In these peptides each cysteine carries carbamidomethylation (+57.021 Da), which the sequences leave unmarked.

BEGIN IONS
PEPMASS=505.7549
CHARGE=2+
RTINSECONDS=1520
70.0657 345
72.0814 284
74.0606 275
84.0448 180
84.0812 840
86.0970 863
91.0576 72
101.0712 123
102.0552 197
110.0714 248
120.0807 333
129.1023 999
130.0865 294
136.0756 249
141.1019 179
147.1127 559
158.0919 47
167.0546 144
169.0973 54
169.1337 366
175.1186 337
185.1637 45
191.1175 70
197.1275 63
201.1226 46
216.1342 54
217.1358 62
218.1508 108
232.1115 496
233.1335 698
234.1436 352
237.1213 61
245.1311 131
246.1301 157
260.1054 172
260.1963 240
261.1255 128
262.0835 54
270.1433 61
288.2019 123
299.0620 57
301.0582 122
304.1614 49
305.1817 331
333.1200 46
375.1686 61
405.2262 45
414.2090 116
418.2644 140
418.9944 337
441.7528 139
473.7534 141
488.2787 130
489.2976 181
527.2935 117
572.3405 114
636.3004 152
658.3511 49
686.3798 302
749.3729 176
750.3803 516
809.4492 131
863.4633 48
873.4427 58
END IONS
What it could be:
#1 M[Oxidation]LNM[Oxidation]ALASK [very high, 99%]
Mods: oxidation on M1 and oxidation on M4; Elemental formula: C41H75N11O14S2; Theoretical neutral mass: 1009.4936 Da; Mass error: +1.6 ppm; Explained intensity: 50%; Bonds covered: 8 of 8; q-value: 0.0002; From protein: long-chain-fatty-acid--CoA ligase (DPMN_041282, A0A9D4CYI0); Order taken from the database: none
Peaks accounted for:
mz,ion
129.1023,y1-H2O+
86.0970,immonium L/I
84.0812,immonium K-NH3
233.1335,a2+
147.1127,y1+
750.3803,y7+
234.1436,y2+
305.1817,y3+
686.3798,y7-CH4SO+
130.0865,y1-NH3+
489.2976,y5+
473.7534,parent-CH4SO++
418.2644,y4+
261.1255,b2+
572.3405,y6-CH4SO+
197.1275,b2-CH4SO+
375.1686,b3+
216.1342,y2-H2O+
863.4633,y8+
201.1226,y4-NH3++
333.1200,internal NM[Oxidation]A

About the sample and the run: The specimen is from Dreissena polymorpha. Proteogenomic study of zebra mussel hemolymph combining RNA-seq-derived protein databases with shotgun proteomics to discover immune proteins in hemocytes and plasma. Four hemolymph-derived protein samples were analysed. Peptides were produced with trypsin as the protease. Run on Q Exactive.